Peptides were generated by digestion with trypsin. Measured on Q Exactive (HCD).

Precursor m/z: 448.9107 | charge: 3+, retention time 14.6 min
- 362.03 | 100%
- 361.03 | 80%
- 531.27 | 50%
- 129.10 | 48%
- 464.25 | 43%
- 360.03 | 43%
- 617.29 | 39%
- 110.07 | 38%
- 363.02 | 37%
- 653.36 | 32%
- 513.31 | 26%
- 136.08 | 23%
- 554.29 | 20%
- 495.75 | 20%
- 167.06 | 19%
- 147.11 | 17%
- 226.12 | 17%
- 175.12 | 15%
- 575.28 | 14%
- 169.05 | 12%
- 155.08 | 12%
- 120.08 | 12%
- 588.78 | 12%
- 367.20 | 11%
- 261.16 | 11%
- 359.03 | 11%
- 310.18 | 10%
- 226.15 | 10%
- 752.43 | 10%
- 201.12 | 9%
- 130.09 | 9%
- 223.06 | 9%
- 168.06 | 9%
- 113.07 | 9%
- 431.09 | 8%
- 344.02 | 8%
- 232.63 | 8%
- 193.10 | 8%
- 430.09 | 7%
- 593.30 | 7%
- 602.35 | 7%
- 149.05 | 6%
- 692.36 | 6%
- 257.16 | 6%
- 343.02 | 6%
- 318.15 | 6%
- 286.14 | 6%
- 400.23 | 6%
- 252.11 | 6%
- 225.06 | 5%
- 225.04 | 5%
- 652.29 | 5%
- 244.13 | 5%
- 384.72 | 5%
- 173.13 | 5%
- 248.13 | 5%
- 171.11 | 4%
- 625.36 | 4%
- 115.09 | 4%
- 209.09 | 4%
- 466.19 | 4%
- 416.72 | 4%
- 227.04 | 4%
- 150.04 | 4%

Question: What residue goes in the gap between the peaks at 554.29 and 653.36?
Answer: The gap amounts to 99.07; the matching residue is valine (V) at residue mass 99.07.

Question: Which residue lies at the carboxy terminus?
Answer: Lysine, i.e. K.

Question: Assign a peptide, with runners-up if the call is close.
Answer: KPQAEVVEPGYK
Confidence: 99%
Lower-ranked matches: -

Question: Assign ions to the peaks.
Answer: 129.10 y1-H2O, 130.09 y1-NH3, 136.08 immonium Y, 147.11 y1, 226.15 b2, 232.63 y4 2+, 310.18 y2, 318.15 int(PGY), 367.20 y3, 464.25 y4, 554.29 b5, 575.28 y5-H2O, 593.30 y5, 625.36 a6, 653.36 b6, 692.36 y6, 752.43 b7

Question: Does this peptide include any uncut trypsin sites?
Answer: None present.

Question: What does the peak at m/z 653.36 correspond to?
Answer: You are looking at b6 at m/z 653.36, which corresponds to the first 6 residues (KPQAEV), charge 1+.

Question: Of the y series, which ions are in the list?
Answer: y1, y2, y3, y4, y5 and y6.